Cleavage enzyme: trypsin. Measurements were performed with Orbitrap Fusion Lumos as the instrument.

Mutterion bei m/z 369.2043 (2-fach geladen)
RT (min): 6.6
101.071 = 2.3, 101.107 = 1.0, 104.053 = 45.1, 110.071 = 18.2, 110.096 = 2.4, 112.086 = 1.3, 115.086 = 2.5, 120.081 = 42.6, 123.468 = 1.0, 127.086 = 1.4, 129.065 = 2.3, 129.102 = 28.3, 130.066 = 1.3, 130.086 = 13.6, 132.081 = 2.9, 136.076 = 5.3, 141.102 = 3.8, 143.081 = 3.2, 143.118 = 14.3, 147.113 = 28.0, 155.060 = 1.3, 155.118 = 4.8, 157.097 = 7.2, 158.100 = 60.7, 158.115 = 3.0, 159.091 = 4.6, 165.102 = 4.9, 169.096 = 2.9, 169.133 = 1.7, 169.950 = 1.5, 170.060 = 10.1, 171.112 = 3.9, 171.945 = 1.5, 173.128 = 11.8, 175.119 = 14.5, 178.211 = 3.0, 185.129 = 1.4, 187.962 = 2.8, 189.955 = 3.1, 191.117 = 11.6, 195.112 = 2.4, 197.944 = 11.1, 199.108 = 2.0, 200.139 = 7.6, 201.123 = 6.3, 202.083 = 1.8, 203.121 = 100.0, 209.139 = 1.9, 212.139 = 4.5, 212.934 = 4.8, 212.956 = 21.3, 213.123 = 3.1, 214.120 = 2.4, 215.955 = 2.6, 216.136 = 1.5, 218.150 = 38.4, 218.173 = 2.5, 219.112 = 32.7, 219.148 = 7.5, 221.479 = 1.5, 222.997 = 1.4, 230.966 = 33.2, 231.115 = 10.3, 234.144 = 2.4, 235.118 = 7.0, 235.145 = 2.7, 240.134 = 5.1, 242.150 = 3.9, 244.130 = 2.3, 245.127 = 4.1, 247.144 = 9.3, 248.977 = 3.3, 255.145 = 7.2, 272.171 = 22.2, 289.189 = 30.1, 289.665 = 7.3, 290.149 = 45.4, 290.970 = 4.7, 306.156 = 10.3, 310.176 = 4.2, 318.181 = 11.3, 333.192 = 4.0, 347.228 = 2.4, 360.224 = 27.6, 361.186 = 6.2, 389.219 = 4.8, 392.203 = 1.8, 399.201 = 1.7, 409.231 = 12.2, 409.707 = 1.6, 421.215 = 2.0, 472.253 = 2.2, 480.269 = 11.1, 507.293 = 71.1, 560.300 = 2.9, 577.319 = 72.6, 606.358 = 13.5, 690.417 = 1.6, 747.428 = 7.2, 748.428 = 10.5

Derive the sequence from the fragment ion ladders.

Precursor record: m/z 369.2043 | charge 2+ | neutral mass 736.394 Da.

y ladder from the C-terminus, baseline water + proton = 19.018:
y1 147.113: +128.095 = K
y2 218.150: +71.037 = A
y3 289.189: +71.039 = A
y4 360.224: +71.035 = A
y5 507.293: +147.069 = F
y6 606.358: +99.065 = V
From the last y ion up to MH+: 131.04 = M

matched_peptide = MVFAAAK; calculated_mass = 736.394 Da.

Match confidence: confident
Fragment assignments:
101.11	imm(K)
104.05	imm(M)
120.08	imm(F)
129.10	y1-H2O+
130.09	y1-NH3+
147.11	y1+
200.14	y2-H2O+
201.12	y2-NH3+
203.12	a2+
214.12	AAA internal
218.15	y2+
231.12	b2+
289.19	y3+
290.15	FAA internal
318.18	VFA internal
360.22	y4+
361.19	FAAA internal
389.22	VFAA internal
507.29	y5+
606.36	y6+